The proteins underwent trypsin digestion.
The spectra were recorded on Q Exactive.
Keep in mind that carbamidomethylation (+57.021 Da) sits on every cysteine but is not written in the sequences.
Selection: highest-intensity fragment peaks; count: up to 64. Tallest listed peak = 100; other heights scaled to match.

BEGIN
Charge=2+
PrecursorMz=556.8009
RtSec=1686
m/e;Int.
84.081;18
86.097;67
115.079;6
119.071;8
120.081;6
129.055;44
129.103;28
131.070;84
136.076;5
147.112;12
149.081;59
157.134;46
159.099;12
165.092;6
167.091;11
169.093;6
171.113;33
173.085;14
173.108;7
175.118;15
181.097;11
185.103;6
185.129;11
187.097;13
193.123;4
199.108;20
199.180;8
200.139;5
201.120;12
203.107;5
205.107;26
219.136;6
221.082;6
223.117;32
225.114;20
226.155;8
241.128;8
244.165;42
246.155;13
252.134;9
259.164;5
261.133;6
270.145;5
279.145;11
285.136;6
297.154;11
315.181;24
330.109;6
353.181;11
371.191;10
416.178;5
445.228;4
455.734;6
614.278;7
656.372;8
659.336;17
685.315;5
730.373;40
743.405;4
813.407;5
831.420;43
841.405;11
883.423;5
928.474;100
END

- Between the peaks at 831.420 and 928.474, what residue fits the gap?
  Taking the difference yields 97.054, in agreement with proline (P), residue mass 97.053.

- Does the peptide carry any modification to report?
  No, there is none to report.

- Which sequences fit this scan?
  ALPTATNEAPK, very high

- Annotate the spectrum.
  147.112 is y1, 244.165 is y2, 659.336 is y6, 730.373 is y7, 831.420 is y8, 928.474 is y9, 185.129 is b2, 129.103 is y1-H2O, 226.155 is y2-H2O, 813.407 is y8-H2O, 455.734 is y9-H2O^2+, 157.134 is a2, 252.134 is internal-PTA-H2O, 270.145 is internal-PTA, 371.191 is internal-PTAT, 416.178 is internal-ATNE, 614.278 is internal-PTATNE, 84.081 is immonium K-NH3, 86.097 is immonium L/I

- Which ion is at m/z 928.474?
  m/z 928.474 is assigned as y9, that is, the last 9 residues (PTATNEAPK), charge 1+.

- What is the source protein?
  60S ribosomal protein L18a (LOC112290715, A9REV1, Physcomitrium patens), residues 14 to 24.

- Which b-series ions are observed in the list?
  b2.

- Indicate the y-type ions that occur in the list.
  y1, y2, y6, y7, y8 and y9.